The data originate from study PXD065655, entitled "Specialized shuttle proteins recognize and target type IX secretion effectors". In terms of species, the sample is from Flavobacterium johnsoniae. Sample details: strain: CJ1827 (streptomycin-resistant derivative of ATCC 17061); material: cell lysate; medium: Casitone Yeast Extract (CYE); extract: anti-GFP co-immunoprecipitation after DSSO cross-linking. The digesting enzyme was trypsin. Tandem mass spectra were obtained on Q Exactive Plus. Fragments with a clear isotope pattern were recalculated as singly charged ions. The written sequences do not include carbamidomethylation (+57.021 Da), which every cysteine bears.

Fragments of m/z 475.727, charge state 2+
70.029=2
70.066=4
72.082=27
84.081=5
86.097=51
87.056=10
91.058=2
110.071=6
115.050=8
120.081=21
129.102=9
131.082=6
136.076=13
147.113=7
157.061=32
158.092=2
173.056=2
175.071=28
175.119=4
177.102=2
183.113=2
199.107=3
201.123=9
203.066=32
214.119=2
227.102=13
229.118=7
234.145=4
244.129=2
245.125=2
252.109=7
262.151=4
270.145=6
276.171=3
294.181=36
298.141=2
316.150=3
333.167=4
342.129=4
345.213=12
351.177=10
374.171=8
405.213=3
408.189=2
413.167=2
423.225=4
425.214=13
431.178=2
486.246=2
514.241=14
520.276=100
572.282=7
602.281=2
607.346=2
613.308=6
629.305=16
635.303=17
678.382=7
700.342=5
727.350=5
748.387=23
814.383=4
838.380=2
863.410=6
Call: SDLDPEFK, probability 99%
Formula: C42H63N9O16
Monoisotopic mass: 949.4393 Da
Explained intensity: 61%
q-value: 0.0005
From protein: Thiol-disulfide isomerase or thioredoxin (SAMN05444388_101701, A0A1M5H5D7)
Location: 155-162
Species: Flavobacterium johnsoniae
Order not fixed by the main ion series: none
Annotation: 70.066: immonium P | 84.081: immonium K-NH3 | 86.097: immonium L/I | 120.081: immonium F | 129.102: y1-H2O | 147.113: y1 | 175.071: a2 | 199.107: internal PE-CO | 201.123: internal DL-CO | 203.066: b2 | 227.102: internal PE | 229.118: internal DL | 276.171: y2-H2O | 294.181: y2 | 298.141: b3-H2O | 316.150: b3 | 342.129: internal DPE | 374.171: internal PEF | 405.213: y3-H2O | 413.167: b4-H2O | 423.225: y3 | 431.178: b4 | 520.276: y4 | 635.303: y5 | 748.387: y6 | 863.410: y7